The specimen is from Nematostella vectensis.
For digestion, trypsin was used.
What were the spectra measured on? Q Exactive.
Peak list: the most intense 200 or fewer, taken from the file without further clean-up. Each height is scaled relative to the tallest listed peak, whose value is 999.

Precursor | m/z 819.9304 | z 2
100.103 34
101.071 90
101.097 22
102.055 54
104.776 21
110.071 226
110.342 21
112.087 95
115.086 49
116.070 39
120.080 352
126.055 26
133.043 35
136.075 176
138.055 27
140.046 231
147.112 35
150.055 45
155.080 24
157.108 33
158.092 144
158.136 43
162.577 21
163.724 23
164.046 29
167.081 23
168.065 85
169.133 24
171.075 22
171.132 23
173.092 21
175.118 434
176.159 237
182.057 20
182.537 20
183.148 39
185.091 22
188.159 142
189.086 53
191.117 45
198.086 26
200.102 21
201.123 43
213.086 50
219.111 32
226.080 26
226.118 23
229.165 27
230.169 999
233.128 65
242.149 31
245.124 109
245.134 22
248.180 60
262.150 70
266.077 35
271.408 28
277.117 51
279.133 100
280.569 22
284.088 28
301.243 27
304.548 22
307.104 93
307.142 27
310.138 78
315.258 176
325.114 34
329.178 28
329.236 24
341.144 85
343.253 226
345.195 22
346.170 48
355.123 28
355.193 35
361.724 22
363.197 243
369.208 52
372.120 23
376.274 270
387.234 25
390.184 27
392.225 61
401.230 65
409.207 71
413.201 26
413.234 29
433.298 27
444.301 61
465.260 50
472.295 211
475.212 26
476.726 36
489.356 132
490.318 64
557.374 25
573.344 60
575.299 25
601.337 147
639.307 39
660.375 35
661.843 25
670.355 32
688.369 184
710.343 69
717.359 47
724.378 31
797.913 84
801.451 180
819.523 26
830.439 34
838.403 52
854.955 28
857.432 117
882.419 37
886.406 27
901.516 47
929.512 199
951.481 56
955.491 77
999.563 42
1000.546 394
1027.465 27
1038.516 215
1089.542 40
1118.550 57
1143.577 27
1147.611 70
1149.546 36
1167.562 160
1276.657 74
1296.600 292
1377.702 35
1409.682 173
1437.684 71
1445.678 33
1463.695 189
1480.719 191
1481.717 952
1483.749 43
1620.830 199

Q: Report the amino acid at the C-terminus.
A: Arginine [R].

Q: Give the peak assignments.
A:
- imm. Q, 101.07
- imm. E, 102.06
- imm. R-17, 112.09
- imm. F, 120.08
- y1-18, 157.11
- y1-17, 158.09
- y1, 175.12
- cleaved tag, 230.17
- y2-17, 245.12
- y2, 262.15
- a1, 315.26
- SLQ internal, 329.18
- b1, 343.25
- y3-17, 346.17
- y3, 363.20
- a2, 444.30
- b2, 472.30
- y4-17, 475.21
- a3, 573.34
- b3, 601.34
- y5, 639.31
- a4, 660.38
- b4-18, 670.36
- b4, 688.37
- y6, 710.34
- b5, 801.45
- y7, 838.40
- a6, 901.52
- b6, 929.51
- y8, 951.48
- b7, 1000.55
- y9, 1038.52
- b8, 1147.61
- y10-18, 1149.55
- y10, 1167.56
- b9, 1276.66
- y11, 1296.60
- b10, 1377.70

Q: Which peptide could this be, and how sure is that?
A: [+229.1629]-LEESLQAFETSR (confidence 99%)

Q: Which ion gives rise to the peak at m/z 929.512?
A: The ion b6 gives the peak at m/z 929.512; it corresponds to the first 6 residues (LEESLQ), charge 1+.

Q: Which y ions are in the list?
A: y1, y2, y3, y5, y6, y7, y8, y9, y10 and y11.